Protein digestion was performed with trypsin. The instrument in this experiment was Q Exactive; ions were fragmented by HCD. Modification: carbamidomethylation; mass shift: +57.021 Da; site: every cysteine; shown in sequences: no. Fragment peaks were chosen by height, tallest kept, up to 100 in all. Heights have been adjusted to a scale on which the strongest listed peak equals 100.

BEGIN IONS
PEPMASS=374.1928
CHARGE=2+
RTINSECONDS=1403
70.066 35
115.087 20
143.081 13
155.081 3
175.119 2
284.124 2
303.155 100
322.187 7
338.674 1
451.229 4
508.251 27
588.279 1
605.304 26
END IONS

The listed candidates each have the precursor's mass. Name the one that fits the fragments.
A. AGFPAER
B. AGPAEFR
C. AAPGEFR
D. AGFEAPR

Option: C; peptide: AAPGEFR. Matched b and y ions per candidate: 2 for A, 4 for B, 8 for C and 2 for D.

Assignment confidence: 99%
Ions assigned: y1+ at 175.119, y2+ at 322.187, y3+ at 451.229, y4+ at 508.251, y5+ at 605.304, y5++ at 303.155, y6++ at 338.674, b2+ at 143.081, y5-NH3+ at 588.279, a2+ at 115.087, int PG at 155.081, int PGE at 284.124, P immonium at 70.066